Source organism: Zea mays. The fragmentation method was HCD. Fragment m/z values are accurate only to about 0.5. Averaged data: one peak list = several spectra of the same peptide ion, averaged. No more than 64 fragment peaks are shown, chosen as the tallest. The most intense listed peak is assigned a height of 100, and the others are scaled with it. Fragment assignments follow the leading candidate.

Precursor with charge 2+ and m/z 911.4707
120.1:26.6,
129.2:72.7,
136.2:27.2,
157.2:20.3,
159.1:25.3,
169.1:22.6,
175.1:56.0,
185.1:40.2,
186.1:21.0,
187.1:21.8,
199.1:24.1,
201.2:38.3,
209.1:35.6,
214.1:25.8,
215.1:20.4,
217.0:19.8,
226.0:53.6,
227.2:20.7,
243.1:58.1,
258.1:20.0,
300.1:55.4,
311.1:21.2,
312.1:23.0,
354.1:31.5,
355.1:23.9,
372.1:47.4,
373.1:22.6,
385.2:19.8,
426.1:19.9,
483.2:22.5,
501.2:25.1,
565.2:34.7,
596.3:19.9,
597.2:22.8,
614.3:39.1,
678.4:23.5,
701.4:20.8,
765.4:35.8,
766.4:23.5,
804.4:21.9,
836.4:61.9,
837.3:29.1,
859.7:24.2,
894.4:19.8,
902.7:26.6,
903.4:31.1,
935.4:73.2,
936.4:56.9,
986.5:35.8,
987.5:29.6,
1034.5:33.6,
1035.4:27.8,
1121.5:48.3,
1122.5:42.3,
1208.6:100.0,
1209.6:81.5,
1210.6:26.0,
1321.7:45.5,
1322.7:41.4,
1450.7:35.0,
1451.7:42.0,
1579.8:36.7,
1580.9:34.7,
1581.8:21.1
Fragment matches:
| m/z | ion |
|---|---|
| 120.1 | Imm-F |
| 157.2 | y1-H2O |
| 175.1 | y1 |
| 226.0 | b2-NH3 |
| 243.1 | b2 |
| 354.1 | b3-H2O |
| 372.1 | b3 |
| 483.2 | b4-H2O |
| 501.2 | b4 |
| 565.2 | y5 |
| 596.3 | b5-H2O |
| 597.2 | b5-NH3 |
| 614.3 | b5 |
| 678.4 | y6 |
| 701.4 | b6 |
| 765.4 | y7 |
| 836.4 | y8 |
| 837.3 | y8 isotope |
| 902.7 | precursor-H2O++ |
| 903.4 | precursor-NH3++ |
| 935.4 | y9 |
| 986.5 | b9 |
| 1034.5 | y10 |
| 1035.4 | y10 isotope |
| 1121.5 | y11 |
| 1122.5 | y11 isotope |
| 1208.6 | y12 |
| 1209.6 | y12 isotope |
| 1321.7 | y13 |
| 1322.7 | y13 isotope |
| 1450.7 | y14 |
| 1579.8 | y15 |
| 1580.9 | y15 isotope |
Sequences that fit:
1) NKEELSSVVASLGGFER, confident, 99%
Theoretical neutral mass: 1820.9268 Da
Stretches of unproven order: N1-K2, G13-E16